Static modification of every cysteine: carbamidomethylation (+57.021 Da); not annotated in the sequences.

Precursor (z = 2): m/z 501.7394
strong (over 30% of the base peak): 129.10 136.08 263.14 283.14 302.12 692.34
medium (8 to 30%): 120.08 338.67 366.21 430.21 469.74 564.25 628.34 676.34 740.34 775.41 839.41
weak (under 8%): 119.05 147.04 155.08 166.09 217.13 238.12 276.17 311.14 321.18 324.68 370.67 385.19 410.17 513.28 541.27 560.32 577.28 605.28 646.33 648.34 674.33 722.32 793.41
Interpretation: YFKPGM[+15.9949]PF
Conf.: 0.99
Modified residues: oxidation on M6
Bonds covered: 6 of 7
Source protein: Complement C3 (C3, P01024)
Protein positions: 363-370
Organism: Homo sapiens
Measured neutral mass: 1001.464 Da
Residues whose order the peaks leave open: P4-G5
Ions assigned:
* 136.08 = immonium Y
* 263.14 = y2+
* 283.14 = a2+
* 302.12 = internal-PGM[+15.9949]
* 692.34 = y6+
* 564.25 = y5+
* 628.34 = y6-CH4SO+
* 120.08 = immonium F
* 839.41 = y7+
* 740.34 = b6+
* 676.34 = b6-CH4SO+
* 430.21 = internal-KPGM[+15.9949]
* 775.41 = y7-CH4SO+
* 469.74 = parent-CH4SO++
* 311.14 = b2+
* 276.17 = internal-FK
* 370.67 = b6++
* 410.17 = y3+
* 166.09 = y1+
* 155.08 = internal-PG

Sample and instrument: Sampled organism(s): Homo sapiens. Fragmentation = HCD.